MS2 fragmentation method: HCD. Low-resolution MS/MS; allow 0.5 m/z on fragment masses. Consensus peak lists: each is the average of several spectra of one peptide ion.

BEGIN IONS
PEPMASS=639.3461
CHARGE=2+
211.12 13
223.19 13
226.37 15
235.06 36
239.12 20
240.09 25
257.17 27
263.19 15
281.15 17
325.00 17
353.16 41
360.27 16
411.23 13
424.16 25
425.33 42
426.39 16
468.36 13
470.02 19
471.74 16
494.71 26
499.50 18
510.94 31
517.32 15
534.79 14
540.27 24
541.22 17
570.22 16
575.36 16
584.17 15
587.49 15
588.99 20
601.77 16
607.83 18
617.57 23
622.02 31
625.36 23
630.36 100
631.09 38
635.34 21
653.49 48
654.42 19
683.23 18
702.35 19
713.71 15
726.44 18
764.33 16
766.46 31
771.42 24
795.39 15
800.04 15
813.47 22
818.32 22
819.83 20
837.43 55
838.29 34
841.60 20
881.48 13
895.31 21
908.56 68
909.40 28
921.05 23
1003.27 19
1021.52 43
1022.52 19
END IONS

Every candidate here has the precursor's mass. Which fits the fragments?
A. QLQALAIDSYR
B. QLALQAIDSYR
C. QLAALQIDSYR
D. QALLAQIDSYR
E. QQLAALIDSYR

Choice E (QQLAALIDSYR).

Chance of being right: 0.99
Annotation: 425.33 = y3 | 540.27 = y4 | 653.49 = y5 | 766.46 = y6 | 837.43 = y7 | 908.56 = y8 | 1021.52 = y9 | 575.36 = y10^2+ | 257.17 = b2 | 625.36 = b6 | 635.34 = y5-H2O | 239.12 = b2-H2O | 240.09 = b2-NH3 | 353.16 = b3-NH3 | 424.16 = b4-NH3 | 630.36 = p-H2O^2+ | 426.39 = y3 isotope | 654.42 = y5 isotope | 838.29 = y7 isotope | 909.40 = y8 isotope | 1022.52 = y9 isotope